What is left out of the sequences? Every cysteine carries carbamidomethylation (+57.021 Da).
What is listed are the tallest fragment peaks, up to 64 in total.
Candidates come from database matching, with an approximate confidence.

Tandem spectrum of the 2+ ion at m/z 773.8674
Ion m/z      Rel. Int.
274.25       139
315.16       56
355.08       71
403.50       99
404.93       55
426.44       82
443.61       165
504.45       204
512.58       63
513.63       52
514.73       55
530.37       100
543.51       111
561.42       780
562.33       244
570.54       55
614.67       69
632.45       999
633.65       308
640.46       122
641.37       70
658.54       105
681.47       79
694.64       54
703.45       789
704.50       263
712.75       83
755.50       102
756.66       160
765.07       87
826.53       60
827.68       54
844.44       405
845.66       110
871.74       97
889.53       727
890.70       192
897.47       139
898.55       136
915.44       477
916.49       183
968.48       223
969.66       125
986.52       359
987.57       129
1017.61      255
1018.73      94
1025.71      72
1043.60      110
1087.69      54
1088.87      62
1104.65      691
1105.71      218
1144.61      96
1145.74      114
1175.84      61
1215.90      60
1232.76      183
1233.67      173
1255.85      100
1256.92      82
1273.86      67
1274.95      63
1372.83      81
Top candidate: DAQGASQWAAGTEVR
Est. probability: 0.99
PTMs: none; Elemental formula: C64H99N21O24; Theoretical neutral mass: 1545.7172 Da; Cleavages seen: 12 of 14; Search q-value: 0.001; Protein: Secreted esterase (SLIV_22430, A0ABM5R5E8); Location: 338-352; Species: Streptomyces lividans; Neutral mass: 1545.720 Da
Assigned peaks: {"y2": 274.25, "y3": 403.50, "y4": 504.45, "y5": 561.42, "y6": 632.45, "y7": 703.45, "y8": 889.53, "y9": 1017.61, "y10": 1104.65, "y11": 1175.84, "y12": 1232.76, "b3": 315.16, "b6": 530.37, "b8": 844.44, "b9": 915.44, "b10": 986.52, "b11": 1043.60, "b12": 1144.61, "b14": 1372.83, "y10-NH3": 1087.69, "b4-NH3": 355.08, "b7-H2O": 640.46, "b8-H2O": 826.53, "b9-H2O": 897.47, "b10-H2O": 968.48, "precursor-H2O^2": 765.07, "y5+i": 562.33, "y6+i": 633.65, "y7+i": 704.50, "y8+i": 890.70, "b9+i": 916.49, "b10-H2O+i": 969.66, "b10+i": 987.57, "y9+i": 1018.73, "y10+i": 1105.71, "y12+i": 1233.67}

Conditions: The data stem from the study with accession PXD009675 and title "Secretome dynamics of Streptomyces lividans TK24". This one is from Streptomyces lividans TK24. Culture supernatant filtered, proteins precipitated with TCA/acetone; in-solution digestion (MM, MMCAS) or in-gel digestion (NB, Ph); peptides analysed on Orbitrap Q Exactive / LTQ Orbitrap Velos. The sample: strain: TK24; material: culture supernatant (secretome); medium: minimal medium; time: late-log exponential phase; method: in-solution digestion. Protease for the digest: trypsin. For these spectra the fragmentation method was CID. Fragments were measured at unit resolution, so match them within 0.5 m/z.